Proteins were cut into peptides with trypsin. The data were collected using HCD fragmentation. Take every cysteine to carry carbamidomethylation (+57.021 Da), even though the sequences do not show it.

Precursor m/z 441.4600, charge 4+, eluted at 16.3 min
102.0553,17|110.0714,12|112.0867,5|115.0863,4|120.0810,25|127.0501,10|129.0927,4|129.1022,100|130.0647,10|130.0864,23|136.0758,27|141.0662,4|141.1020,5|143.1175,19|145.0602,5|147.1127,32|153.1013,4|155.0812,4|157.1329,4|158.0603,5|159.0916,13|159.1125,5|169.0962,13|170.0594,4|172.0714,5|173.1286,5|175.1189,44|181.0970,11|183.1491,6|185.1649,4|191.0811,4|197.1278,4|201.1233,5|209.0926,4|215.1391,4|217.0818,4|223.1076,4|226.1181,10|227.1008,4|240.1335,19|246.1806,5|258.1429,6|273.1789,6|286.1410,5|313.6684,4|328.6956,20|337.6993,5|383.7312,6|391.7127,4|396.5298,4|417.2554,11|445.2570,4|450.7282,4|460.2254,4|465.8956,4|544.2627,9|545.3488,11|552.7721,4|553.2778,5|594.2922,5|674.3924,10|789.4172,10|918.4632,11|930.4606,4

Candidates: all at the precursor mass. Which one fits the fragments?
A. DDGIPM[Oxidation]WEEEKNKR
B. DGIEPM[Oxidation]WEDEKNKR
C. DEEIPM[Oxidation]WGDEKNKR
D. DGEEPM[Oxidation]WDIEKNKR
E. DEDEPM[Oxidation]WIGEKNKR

Option B. b and y ions with a match: 6 for A, 10 for B, 7 for C, 6 for D and 6 for E.

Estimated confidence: 90%
Explained peaks: 175.1189: y1 | 417.2554: y3 | 545.3488: y4 | 273.1789: y4++ | 674.3924: y5 | 337.6993: y5++ | 789.4172: y6 | 918.4632: y7 | 552.7721: y8++ | 286.1410: b3 | 328.6956: y5-H2O++ | 450.7282: y7-H2O++ | 544.2627: y8-NH3++ | 145.0602: a2 | 258.1429: a3 | 102.0553: immonium E | 112.0867: immonium R-NH3 | 159.0916: immonium W | 553.2778: y8++ M+1